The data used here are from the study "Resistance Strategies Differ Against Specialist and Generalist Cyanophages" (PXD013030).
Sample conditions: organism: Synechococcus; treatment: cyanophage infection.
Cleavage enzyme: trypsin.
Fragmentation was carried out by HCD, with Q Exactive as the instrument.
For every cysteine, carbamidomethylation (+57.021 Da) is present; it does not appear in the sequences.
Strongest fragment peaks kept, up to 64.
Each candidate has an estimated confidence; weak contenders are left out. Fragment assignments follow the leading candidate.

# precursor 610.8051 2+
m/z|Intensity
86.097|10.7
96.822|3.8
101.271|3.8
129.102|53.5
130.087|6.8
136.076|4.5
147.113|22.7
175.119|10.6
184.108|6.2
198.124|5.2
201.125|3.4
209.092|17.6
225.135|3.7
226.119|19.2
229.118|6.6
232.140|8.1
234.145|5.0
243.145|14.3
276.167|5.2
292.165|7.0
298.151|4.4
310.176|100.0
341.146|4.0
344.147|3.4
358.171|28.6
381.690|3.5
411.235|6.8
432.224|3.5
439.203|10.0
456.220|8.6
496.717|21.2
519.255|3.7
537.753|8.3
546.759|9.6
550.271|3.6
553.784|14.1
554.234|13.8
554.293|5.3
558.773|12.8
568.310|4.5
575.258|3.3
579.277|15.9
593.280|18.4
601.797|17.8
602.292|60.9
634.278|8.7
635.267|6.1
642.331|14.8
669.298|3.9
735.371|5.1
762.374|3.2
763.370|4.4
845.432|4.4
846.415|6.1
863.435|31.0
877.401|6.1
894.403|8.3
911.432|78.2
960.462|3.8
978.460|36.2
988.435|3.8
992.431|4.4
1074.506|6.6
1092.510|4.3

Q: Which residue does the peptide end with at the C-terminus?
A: K, lysine.

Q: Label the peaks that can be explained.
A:
129.102 → y1-H2O
130.087 → y1-NH3
136.076 → immonium Y
147.113 → y1
225.135 → b2-H2O
226.119 → b2-NH3
243.145 → b2
292.165 → y2-H2O
310.176 → y2
341.146 → b3-NH3
358.171 → b3
432.224 → y7++
456.220 → b8++
537.753 → b9++
553.784 → y9++
579.277 → y5
601.797 → prec-H2O++
602.292 → prec-NH3++
642.331 → b5
735.371 → y6
845.432 → y7-H2O
846.415 → y7-NH3
863.435 → y7
894.403 → b8-NH3
911.432 → b8
978.460 → y8

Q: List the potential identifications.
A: NKDQRPGDYK
Chance of being right: 0.99

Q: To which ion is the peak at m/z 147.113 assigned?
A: The ion observed at m/z 147.113 is y1. It represents the last residue (K), charge 1+.

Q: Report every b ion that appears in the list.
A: b2, b3, b5, b8 and b9.